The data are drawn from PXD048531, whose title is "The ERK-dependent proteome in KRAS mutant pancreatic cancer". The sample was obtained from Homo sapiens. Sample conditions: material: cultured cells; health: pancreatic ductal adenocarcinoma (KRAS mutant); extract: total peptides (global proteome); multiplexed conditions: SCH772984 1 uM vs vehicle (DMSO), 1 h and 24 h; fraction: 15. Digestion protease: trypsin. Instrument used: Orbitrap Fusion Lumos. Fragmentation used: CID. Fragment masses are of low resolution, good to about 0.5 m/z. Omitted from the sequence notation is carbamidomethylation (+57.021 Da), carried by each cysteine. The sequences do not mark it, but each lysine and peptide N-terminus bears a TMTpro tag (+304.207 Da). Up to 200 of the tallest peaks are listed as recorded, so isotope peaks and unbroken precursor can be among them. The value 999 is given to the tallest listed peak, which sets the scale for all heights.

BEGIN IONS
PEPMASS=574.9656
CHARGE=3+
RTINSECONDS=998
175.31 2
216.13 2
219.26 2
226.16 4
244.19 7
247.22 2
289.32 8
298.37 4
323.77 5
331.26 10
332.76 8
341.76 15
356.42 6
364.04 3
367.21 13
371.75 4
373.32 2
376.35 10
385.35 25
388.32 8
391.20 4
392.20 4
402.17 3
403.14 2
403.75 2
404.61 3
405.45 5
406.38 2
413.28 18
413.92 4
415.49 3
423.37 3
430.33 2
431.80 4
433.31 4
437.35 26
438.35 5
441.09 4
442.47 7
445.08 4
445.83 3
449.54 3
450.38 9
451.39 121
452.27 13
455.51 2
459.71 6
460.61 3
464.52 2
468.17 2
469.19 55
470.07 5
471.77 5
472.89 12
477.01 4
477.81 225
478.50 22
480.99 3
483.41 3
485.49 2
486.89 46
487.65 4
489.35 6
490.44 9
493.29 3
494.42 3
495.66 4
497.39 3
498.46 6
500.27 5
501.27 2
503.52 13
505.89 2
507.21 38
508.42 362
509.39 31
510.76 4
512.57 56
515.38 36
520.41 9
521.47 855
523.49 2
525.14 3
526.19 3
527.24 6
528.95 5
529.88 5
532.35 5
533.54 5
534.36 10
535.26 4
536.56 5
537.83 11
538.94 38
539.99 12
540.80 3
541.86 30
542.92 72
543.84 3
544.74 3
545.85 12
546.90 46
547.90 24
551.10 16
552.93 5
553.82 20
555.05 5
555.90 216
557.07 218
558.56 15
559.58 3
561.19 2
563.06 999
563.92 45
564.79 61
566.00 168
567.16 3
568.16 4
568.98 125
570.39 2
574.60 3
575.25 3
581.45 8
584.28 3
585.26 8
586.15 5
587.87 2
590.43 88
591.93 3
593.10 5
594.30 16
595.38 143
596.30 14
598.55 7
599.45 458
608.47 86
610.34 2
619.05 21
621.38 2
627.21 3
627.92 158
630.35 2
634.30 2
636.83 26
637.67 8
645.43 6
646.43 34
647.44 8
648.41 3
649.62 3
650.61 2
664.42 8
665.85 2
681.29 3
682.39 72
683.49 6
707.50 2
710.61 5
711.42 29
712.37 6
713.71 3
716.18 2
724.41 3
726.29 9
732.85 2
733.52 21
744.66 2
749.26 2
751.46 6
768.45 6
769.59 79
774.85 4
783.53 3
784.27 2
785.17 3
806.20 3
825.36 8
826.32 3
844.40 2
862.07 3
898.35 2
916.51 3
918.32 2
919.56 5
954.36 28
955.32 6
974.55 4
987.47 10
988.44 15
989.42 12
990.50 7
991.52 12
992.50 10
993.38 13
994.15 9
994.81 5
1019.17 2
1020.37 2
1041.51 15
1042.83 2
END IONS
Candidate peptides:
- STAM[Oxidation]NESSSGK (0.99)
PTMs: oxidation on M4; Elemental formula: C57[13C]14H121N15[15N]4O27S; Matched intensity: 52%; Backbone bonds with an ion: 6 of 10; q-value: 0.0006; Protein: Replication termination factor 2 (RTF2, Q9BY42); Residues: 246-256; Taxon: Homo sapiens; Order not fixed by the main ion series: S1-M4, N5-E6
Fragment ions: 385.35 [y5(2+)] | 451.39 [y1] | 452.27 [y1+i] | 477.81 [b6(2+)] | 508.42 [y2] | 509.39 [y2+i] | 521.47 [b7(2+)] | 555.90 [b8-H2O(2+)] | 564.79 [b8(2+)] | 568.98 [precursor-H2O(3+)] | 595.38 [y3] | 596.30 [y3+i] | 599.45 [b9-H2O(2+)] | 608.47 [b9(2+)] | 627.92 [b10-H2O(2+)] | 636.83 [b10(2+)] | 682.39 [y4] | 683.49 [y4+i] | 711.42 [b4] | 712.37 [b4+i] | 769.59 [y5] | 954.36 [b6] | 955.32 [b6+i]